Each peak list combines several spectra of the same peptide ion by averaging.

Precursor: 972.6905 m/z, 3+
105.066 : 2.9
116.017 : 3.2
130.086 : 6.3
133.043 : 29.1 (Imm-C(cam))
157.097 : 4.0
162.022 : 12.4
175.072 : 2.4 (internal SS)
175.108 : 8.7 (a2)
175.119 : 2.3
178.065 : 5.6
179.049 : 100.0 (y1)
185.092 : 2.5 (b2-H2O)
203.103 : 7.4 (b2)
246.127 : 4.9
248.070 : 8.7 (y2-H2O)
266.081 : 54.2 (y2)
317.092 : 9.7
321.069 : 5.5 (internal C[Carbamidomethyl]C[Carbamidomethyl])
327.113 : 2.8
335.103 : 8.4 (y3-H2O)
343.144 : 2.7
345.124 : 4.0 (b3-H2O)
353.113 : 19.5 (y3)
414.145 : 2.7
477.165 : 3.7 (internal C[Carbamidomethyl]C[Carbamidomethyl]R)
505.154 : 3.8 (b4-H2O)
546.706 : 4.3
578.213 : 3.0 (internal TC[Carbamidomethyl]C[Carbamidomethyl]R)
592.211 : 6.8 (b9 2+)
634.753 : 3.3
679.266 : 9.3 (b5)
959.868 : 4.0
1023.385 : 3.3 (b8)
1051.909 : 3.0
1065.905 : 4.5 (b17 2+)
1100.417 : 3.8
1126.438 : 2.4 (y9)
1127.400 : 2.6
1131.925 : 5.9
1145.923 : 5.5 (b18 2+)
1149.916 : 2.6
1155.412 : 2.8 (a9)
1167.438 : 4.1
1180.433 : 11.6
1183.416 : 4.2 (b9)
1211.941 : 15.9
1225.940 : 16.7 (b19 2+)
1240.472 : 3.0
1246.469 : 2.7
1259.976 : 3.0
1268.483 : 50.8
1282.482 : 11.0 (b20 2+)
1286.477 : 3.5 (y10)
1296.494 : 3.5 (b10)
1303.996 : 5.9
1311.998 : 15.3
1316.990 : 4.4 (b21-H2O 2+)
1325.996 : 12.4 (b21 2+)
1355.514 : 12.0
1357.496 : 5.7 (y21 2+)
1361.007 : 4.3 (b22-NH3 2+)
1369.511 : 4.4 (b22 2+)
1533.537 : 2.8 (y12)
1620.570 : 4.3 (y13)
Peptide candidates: {"TTC[Carbamidomethyl]C[Carbamidomethyl]RPSC[Carbamidomethyl]C[Carbamidomethyl]ISSC[Carbamidomethyl]C[Carbamidomethyl]RPSC[Carbamidomethyl]C[Carbamidomethyl]ISSC[Carbamidomethyl]": "99%"}
Mods: carbamidomethylation on C3, carbamidomethylation on C4, carbamidomethylation on C8, carbamidomethylation on C9, carbamidomethylation on C13, carbamidomethylation on C14, carbamidomethylation on C18, carbamidomethylation on C19 and carbamidomethylation on C23 | Theoretical neutral mass: 2915.0498 Da | Matched intensity: 64% | Organism: Homo sapiens | Residues whose order the peaks leave open: C3-R5, P6-C8, S12-C13, R15-S17

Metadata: Sample organism: Homo sapiens. Fragmentation by HCD.